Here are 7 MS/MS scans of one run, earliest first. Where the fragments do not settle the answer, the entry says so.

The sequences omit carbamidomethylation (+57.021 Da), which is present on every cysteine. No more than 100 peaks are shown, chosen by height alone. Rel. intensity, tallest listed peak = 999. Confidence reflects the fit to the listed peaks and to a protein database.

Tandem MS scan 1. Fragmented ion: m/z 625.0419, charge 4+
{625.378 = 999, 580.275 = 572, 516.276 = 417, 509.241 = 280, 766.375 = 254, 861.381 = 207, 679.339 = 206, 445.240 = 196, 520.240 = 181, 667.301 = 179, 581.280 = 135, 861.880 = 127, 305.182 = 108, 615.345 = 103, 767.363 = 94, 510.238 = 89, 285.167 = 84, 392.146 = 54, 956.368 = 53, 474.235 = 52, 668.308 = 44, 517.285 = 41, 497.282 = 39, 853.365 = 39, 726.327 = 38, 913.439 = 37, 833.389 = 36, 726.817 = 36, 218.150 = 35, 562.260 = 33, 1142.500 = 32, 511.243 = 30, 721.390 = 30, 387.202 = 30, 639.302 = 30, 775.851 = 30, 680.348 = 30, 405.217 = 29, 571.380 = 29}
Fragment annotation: 218.150 -> y2, 305.182 -> y3, 387.202 -> b3-H2O, 392.146 -> internal FED, 405.217 -> b3, 445.240 -> y5-CH4SO, 474.235 -> y10++, 509.241 -> y5, 516.276 -> y6-CH4SO, 520.240 -> b4, 562.260 -> y6-H2O, 580.275 -> y6, 581.280 -> y6 isotope, 615.345 -> y7-CH4SO, 667.301 -> b5, 668.308 -> b5 isotope, 679.339 -> y7, 680.348 -> y7 isotope, 726.327 -> b12++, 726.817 -> y15-H2O++, 766.375 -> b6, 775.851 -> b13++, 861.381 -> b15++, 861.880 -> b15++ isotope, 913.439 -> b7, 1142.500 -> b9
What it could be:
1. KFEDFVFNDN(+0.98)HGVNGPVAGM(+15.99)SAK (45%)
2. KFEDFVFN(+0.98)DNHGVNGPVAGM(+15.99)SAK (25%)
3. KFEDFVFNDNHGVN(+0.98)GPVAGM(+15.99)SAK (25%)
Localization is not certain.
Protein's organism: Streptococcus mutans | Neutral mass: 2496.138 Da

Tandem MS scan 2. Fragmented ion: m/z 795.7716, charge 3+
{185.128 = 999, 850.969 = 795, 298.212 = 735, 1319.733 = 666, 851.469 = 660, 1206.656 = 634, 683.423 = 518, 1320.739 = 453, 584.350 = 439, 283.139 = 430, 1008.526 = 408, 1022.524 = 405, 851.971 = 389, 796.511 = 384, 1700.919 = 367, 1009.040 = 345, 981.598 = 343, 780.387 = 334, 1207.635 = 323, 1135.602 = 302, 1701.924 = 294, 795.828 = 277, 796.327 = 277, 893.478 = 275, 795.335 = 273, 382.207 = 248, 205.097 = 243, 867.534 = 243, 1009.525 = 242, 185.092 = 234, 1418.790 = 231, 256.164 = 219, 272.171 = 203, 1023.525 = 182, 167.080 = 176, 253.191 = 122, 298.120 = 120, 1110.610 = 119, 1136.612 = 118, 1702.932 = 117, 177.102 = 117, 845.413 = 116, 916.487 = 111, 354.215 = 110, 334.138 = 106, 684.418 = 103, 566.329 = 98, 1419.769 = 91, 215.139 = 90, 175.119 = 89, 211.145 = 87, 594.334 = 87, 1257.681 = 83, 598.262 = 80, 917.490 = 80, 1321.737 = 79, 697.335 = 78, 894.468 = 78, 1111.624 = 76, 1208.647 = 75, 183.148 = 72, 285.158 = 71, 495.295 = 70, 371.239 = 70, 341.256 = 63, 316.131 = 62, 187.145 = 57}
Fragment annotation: 167.080 -> internal PS-H2O, 175.119 -> y1, 185.092 -> internal PS, 185.128 -> b2, 256.164 -> internal ALA, 283.139 -> internal PGQ, 298.120 -> internal PSM-H2O, 298.212 -> b3, 316.131 -> internal PSM, 382.207 -> internal PGQV, 495.295 -> internal PGQVI, 566.329 -> internal PGQVIA, 594.334 -> y4, 598.262 -> internal PSMPGQ, 780.387 -> y6, 850.969 -> y15++, 851.469 -> y15++ isotope, 851.971 -> y15++ 2nd isotope, 893.478 -> y7, 916.487 -> y16++, 1008.526 -> y18++, 1022.524 -> y8, 1023.525 -> y8 isotope, 1135.602 -> y9, 1136.612 -> y9 isotope, 1206.656 -> y10, 1319.733 -> y11, 1320.739 -> y11 isotope, 1321.737 -> y11 2nd isotope, 1418.790 -> y12, 1700.919 -> y15, 1701.924 -> y15 isotope, 1702.932 -> y15 2nd isotope
What it could be:
1. LALAPSMPGQVIALELGEKQYR picked at isotope +1 (99%)
Monoisotopic mass: 2383.2934 Da | Protein's organism: Streptococcus mutans | Neutral mass: 2384.293 Da (M+1 peak)

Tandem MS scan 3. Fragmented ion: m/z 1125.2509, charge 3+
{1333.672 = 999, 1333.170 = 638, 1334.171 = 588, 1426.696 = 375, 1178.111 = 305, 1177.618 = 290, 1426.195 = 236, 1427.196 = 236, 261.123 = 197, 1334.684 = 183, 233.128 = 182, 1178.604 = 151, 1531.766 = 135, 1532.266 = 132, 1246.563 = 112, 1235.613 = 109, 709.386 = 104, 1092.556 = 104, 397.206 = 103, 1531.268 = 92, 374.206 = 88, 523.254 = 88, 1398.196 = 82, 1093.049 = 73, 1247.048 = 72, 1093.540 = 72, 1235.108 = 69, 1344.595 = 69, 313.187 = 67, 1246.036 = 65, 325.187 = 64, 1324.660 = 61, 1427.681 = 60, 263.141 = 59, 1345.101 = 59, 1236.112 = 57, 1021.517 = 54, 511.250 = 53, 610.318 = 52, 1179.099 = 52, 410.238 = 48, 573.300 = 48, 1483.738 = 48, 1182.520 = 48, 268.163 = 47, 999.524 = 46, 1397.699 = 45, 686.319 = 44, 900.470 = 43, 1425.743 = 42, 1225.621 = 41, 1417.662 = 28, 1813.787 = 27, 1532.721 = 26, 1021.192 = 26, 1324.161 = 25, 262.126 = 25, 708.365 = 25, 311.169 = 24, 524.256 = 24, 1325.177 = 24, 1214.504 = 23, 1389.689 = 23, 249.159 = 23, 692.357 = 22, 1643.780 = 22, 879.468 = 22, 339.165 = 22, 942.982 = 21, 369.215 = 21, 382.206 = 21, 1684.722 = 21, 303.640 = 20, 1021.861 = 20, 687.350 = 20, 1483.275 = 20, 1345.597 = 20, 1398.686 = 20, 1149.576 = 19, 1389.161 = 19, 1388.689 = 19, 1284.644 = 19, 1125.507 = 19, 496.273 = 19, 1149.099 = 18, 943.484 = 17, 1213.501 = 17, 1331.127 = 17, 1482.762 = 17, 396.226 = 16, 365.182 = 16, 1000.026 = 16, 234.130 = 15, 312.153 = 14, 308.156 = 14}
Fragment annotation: 268.163 -> internal PLG, 311.169 -> internal VNP, 312.153 -> internal PVD, 313.187 -> b3, 325.187 -> internal NPL, 382.206 -> internal NPLG, 397.206 -> internal PLGQ(+0.98), 410.238 -> b4, 687.350 -> y6, 692.357 -> b7-NH3, 709.386 -> b7, 900.470 -> y9, 942.982 -> y18++, 943.484 -> y18++ isotope, 999.524 -> y19++, 1000.026 -> y19++ isotope, 1021.192 -> y30+++, 1092.556 -> y21++, 1093.049 -> y21++ isotope, 1149.099 -> y22++, 1177.618 -> y23++, 1178.111 -> y23++ isotope, 1178.604 -> y23++ 2nd isotope, 1179.099 -> y23++ 3rd isotope, 1225.621 -> y12, 1235.108 -> y24++, 1235.613 -> y24++ isotope, 1236.112 -> y24++ 2nd isotope, 1284.644 -> y25++, 1324.161 -> y26-H2O++, 1324.660 -> y26-NH3++, 1333.170 -> y26++, 1333.672 -> y26++ isotope, 1334.171 -> y26++ 2nd isotope, 1334.684 -> y26++ 3rd isotope, 1388.689 -> y27-H2O++, 1389.161 -> y27-NH3++, 1397.699 -> y27++, 1398.196 -> y27++ isotope, 1398.686 -> y27++ 2nd isotope, 1426.195 -> y28++, 1426.696 -> y28++ isotope, 1427.196 -> y28++ 2nd isotope, 1482.762 -> y14, 1531.268 -> y30++, 1531.766 -> y30++ isotope, 1532.266 -> y30++ 2nd isotope
What it could be:
1. VVNPLGQ(+0.98)PVDGLGEIETTATRPVEAAAPGVMQR (99%)
Monoisotopic mass: 3372.7348 Da | Precursor mass error: -1.2 ppm | Protein's organism: Streptococcus mutans | Neutral mass: 3372.731 Da

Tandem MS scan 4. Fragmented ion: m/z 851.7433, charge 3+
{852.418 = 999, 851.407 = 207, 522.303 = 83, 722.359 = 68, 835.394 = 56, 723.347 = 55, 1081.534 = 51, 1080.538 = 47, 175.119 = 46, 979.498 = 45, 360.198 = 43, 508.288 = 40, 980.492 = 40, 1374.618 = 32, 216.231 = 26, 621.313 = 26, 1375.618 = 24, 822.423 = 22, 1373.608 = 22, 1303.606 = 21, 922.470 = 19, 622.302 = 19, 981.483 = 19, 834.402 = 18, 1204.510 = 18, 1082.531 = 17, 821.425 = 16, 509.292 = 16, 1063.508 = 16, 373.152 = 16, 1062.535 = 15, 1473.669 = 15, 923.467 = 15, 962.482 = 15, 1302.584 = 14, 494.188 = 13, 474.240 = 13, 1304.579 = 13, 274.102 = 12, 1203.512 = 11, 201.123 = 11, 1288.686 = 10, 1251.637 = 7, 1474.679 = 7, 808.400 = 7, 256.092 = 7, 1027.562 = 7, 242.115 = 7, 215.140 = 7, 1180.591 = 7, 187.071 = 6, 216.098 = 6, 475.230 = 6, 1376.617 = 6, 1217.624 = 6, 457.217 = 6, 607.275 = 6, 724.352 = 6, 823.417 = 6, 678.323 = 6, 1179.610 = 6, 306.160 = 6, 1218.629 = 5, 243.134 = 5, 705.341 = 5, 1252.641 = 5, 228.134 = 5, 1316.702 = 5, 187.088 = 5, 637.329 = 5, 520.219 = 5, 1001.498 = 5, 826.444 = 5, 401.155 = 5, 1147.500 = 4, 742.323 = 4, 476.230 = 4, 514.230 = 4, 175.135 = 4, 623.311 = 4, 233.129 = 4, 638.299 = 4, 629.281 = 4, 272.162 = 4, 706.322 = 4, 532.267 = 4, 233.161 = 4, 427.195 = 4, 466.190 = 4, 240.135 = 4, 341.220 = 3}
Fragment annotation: 175.119 -> y1, 187.071 -> b2, 201.123 -> internal VT, 228.134 -> internal GVA, 272.162 -> internal AVT, 360.198 -> y3, 373.152 -> b3, 457.217 -> y4-NH3, 474.240 -> y4, 520.219 -> b4, 532.267 -> y10-NH3++, 621.313 -> y5, 705.341 -> y6-NH3, 722.359 -> y6, 821.425 -> y7, 922.470 -> y8, 923.467 -> y8 isotope, 962.482 -> y9-NH3, 979.498 -> y9, 1062.535 -> y10-H2O, 1063.508 -> y10-NH3, 1080.538 -> y10, 1081.534 -> y10 isotope, 1082.531 -> y10 2nd isotope, 1147.500 -> b9, 1179.610 -> y11, 1204.510 -> b10, 1374.618 -> b12, 1375.618 -> b12 isotope, 1376.617 -> b12 2nd isotope, 1473.669 -> b13, 1474.679 -> b13 isotope
What it could be:
1. GEWFLFDHN(+0.98)GVAVTGTVTFNGQR (65%)
Neutral mass: 2552.208 Da

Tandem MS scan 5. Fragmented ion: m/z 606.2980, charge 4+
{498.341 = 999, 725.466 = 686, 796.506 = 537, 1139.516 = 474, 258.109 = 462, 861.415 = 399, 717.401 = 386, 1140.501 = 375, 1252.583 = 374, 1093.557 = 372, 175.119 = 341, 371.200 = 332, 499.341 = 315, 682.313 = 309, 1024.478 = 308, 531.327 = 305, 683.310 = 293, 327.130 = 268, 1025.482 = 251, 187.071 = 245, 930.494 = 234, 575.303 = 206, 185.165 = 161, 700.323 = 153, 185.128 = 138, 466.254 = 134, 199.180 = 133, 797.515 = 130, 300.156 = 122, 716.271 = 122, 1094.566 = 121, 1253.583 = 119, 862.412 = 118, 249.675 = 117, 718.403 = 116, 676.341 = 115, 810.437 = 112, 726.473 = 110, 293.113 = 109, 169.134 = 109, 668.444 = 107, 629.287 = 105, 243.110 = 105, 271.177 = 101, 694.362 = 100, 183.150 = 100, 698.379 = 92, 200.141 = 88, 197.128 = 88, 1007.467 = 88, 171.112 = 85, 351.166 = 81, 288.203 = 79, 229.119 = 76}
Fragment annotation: 243.110 -> internal GNA, 258.109 -> internal ADA, 300.156 -> internal DAL, 327.130 -> b3-H2O, 371.200 -> y3, 575.303 -> y5, 629.287 -> b6, 676.341 -> y6, 682.313 -> b7-H2O, 683.310 -> b7-H2O isotope, 700.323 -> b7, 861.415 -> y8, 862.412 -> y8 isotope, 1007.467 -> y9-NH3, 1024.478 -> y9, 1025.482 -> y9 isotope, 1139.516 -> y10, 1252.583 -> y11, 1253.583 -> y11 isotope
What it could be:
1. ETNLGNAVADALLDYGQTGFSHK picked at isotope +1 (90%)
Monoisotopic mass: 2420.1608 Da | Protein's organism: Streptococcus mutans | Neutral mass: 2421.163 Da (M+1 peak)

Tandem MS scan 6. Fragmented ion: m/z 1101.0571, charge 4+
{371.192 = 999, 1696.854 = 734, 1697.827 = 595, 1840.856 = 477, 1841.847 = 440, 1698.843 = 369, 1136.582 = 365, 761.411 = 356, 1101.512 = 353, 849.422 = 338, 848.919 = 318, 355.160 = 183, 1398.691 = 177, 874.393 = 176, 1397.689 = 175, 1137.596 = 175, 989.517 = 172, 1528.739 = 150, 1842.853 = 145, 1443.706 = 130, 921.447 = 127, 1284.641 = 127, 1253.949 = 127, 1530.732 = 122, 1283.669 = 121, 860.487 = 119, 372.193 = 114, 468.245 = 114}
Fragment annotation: 355.160 -> internal PQE, 371.192 -> b3, 372.193 -> b3 isotope, 468.245 -> internal PQEL, 761.411 -> y6, 848.919 -> y14++, 849.422 -> y14++ isotope, 860.487 -> y7, 989.517 -> y8, 1136.582 -> y9, 1283.669 -> y10, 1397.689 -> y11, 1398.691 -> y11 isotope, 1528.739 -> y12, 1696.854 -> y14, 1697.827 -> b31-NH3++, 1840.856 -> y16, 1841.847 -> y16 isotope, 1842.853 -> y16 2nd isotope
What it could be:
1. IEQIGTPQELYNEPANKFVAGFIGSPAMNFFEVTVEKER picked at isotope +1 (70%)
2. IEQIGTPQELYNEPAN(+0.98)KFVAGFIGSPAMNFFEVTVEKER (10%)
A deamidated peptide is hard to tell from a heavier isotope of the unmodified one.
Protein's organism: Streptococcus mutans | Neutral mass: 4400.199 Da (M+1 peak)

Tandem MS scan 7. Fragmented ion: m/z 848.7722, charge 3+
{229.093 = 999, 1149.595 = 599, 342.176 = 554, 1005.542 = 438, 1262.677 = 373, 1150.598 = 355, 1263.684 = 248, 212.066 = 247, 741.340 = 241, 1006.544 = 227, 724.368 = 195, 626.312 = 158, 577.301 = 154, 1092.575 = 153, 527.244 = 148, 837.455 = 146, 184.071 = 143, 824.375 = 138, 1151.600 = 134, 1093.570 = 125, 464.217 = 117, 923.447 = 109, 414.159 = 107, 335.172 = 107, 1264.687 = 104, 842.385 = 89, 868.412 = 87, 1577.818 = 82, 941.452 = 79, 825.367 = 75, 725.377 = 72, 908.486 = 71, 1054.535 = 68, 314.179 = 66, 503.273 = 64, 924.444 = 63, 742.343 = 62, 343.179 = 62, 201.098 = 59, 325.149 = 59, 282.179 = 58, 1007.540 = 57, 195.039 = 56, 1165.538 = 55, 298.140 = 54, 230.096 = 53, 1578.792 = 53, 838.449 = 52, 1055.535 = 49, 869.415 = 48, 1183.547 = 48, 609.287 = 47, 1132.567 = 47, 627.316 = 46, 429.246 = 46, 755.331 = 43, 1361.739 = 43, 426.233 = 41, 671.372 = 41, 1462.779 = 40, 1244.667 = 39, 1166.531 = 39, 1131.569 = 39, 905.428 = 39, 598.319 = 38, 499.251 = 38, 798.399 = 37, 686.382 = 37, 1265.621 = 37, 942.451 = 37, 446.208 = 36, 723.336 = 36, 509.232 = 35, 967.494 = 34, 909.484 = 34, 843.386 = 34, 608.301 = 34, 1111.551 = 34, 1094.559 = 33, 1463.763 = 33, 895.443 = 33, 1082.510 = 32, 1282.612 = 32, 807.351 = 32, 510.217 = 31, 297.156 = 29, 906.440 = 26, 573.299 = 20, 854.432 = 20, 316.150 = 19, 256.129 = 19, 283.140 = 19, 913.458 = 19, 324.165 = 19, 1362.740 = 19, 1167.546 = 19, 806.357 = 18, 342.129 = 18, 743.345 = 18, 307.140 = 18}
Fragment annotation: 201.098 -> a2, 212.066 -> b2-NH3, 229.093 -> b2, 230.096 -> b2 isotope, 256.129 -> internal SPA, 282.179 -> internal PAL, 298.140 -> internal VDT-H2O, 314.179 -> a3, 316.150 -> internal VDT, 324.165 -> b3-H2O, 325.149 -> b3-NH3, 335.172 -> y3, 342.176 -> b3, 343.179 -> b3 isotope, 414.159 -> internal PSNN(+0.98), 429.246 -> internal PALF, 446.208 -> y4-H2O, 464.217 -> y4, 503.273 -> y9++, 509.232 -> b5-NH3, 527.244 -> internal PSNN(+0.98)L, 577.301 -> y5, 626.312 -> internal PSNN(+0.98)LV, 627.316 -> internal PSNN(+0.98)LV isotope, 671.372 -> internal PALFLE, 724.368 -> y6, 725.377 -> y6 isotope, 755.331 -> b7, 837.455 -> y7, 868.412 -> b8, 869.415 -> b8 isotope, 908.486 -> y8, 909.484 -> y8 isotope, 1005.542 -> y9, 1006.544 -> y9 isotope, 1007.540 -> y9 2nd isotope, 1082.510 -> b10, 1092.575 -> y10, 1093.570 -> y10 isotope, 1132.567 -> y11-NH3, 1149.595 -> y11, 1150.598 -> y11 isotope, 1151.600 -> y11 2nd isotope, 1165.538 -> b11-H2O, 1166.531 -> b11-H2O isotope, 1183.547 -> b11, 1244.667 -> y12-H2O, 1262.677 -> y12, 1263.684 -> y12 isotope, 1264.687 -> y12 2nd isotope, 1282.612 -> b12, 1361.739 -> y13, 1362.740 -> y13 isotope, 1462.779 -> y14, 1577.818 -> y15
What it could be:
1. NNIPSNN(+0.98)LVDTVIGSPALFLEGMK (30%)
2. NNIPSN(+0.98)NLVDTVIGSPALFLEGMK (30%)
Localization is not certain.
Neutral mass: 2543.295 Da

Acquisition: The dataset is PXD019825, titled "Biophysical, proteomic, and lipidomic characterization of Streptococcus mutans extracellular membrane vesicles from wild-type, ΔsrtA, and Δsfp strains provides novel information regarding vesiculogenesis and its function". This one is from Streptococcus mutans serotype C. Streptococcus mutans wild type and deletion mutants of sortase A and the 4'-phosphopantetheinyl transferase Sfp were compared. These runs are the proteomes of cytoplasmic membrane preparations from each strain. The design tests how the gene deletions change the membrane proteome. Sample conditions: material: cytoplasmic membrane; medium: Terleckyj defined medium; genotype: srtA deletion. The proteins were cleaved with trypsin. Acquisition instrument: Q Exactive HF.